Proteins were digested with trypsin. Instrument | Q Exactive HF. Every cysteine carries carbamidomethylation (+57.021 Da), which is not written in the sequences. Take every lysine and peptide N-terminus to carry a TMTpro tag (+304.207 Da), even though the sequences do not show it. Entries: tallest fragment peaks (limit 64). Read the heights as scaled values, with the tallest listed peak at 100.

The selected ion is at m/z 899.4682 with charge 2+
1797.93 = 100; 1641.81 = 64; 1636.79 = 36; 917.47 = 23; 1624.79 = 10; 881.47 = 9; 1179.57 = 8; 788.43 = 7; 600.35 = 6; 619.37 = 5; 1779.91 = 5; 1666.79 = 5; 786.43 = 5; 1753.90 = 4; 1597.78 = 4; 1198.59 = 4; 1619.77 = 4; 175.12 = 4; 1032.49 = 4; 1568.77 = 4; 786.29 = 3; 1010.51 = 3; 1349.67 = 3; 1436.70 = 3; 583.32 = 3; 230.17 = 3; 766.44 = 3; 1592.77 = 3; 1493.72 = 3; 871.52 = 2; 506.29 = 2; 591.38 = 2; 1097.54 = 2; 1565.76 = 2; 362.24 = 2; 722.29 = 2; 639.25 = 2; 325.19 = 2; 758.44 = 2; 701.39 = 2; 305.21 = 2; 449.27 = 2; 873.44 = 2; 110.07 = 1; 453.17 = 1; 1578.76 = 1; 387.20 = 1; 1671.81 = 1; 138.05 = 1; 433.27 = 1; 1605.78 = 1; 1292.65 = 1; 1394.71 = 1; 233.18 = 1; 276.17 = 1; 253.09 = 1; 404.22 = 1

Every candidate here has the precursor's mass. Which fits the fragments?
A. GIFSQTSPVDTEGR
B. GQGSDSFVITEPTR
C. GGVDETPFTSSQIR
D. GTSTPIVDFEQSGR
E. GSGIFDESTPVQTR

Choice E (GSGIFDESTPVQTR). Ion types: b and y; matched: 4 for A, 4 for B, 3 for C, 3 for D and 22 for E.

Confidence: 99%
Matched peaks:
| m/z | ion |
|---|---|
| 175.12 | y1+ |
| 276.17 | y2+ |
| 305.21 | cleaved tag |
| 325.19 | internal PVQ |
| 362.24 | b1+ |
| 387.20 | y3-NH3+ |
| 404.22 | y3+ |
| 449.27 | b2+ |
| 506.29 | b3+ |
| 583.32 | y5-NH3+ |
| 591.38 | a4+ |
| 600.35 | y5+ |
| 619.37 | b4+ |
| 701.39 | y6+ |
| 766.44 | b5+ |
| 788.43 | y7+ |
| 881.47 | b6+ |
| 917.47 | y8+ |
| 1010.51 | b7+ |
| 1032.49 | y9+ |
| 1097.54 | b8+ |
| 1179.57 | y10+ |
| 1198.59 | b9+ |
| 1292.65 | y11+ |
| 1349.67 | y12+ |
| 1394.71 | b11+ |
| 1436.70 | y13+ |
| 1797.93 | p+ |